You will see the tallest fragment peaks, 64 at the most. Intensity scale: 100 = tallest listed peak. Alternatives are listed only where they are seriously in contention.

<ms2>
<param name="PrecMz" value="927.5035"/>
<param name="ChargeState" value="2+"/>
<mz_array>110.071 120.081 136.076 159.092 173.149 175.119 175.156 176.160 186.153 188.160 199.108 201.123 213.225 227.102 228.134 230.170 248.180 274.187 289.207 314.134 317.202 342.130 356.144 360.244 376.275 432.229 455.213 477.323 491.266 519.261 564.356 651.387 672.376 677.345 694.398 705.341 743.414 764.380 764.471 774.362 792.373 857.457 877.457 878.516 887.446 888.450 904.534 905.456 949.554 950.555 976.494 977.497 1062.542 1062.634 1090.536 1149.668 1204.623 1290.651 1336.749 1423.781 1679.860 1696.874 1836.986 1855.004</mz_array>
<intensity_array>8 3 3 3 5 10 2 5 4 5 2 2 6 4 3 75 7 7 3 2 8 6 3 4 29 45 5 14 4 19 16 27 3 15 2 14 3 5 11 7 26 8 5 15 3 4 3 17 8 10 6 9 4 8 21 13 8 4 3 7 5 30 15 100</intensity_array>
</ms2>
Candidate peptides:
1. [TMT6plex]-SDSWSLANLSSTK[TMT6plex], probability 99%
Modified residues: a TMT 6/10/11-plex tag on the N-terminus and a TMT 6/10/11-plex tag on K13
Calculated monoisotopic mass: 1852.9936 Da
Intensity explained: 59%
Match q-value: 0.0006
Source protein: Rabankyrin-5 (ANKFY1, Q9P2R3)
Residues: 90-102
Taxon: Homo sapiens
Precursor neutral mass: 1852.992 Da
Stretches of unproven order: none
Marked peaks: {"immonium W": 159.092, "int SL": 201.123, "int NL": 228.134, "tag ion": 230.170, "a1": 289.207, "b1": 317.202, "y1": 376.275, "b2": 432.229, "y2": 477.323, "a3": 491.266, "b3": 519.261, "y3": 564.356, "y4": 651.387, "a4": 677.345, "b4": 705.341, "a5": 764.380, "y5": 764.471, "b5-H2O": 774.362, "b5": 792.373, "a6": 877.457, "y6": 878.516, "b6-H2O": 887.446, "b6-H2O 13C": 888.450, "b6": 905.456, "y7": 949.554, "b7": 976.494, "a8": 1062.542, "y8": 1062.634, "b8": 1090.536, "y9": 1149.668, "b10": 1290.651}

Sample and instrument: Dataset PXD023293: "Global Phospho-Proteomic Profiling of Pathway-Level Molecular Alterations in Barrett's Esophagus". The sample was taken from Homo sapiens. Recorded for this sample: material: esophageal biopsy; multiplexed: Barrett's esophagus, paired adjacent normal and non-Barrett's control biopsies. Cleaved with trypsin. Measurements were performed with Q Exactive HF-X as the instrument. Where isotope peaks gave a fragment's charge, it was converted to its singly charged m/z.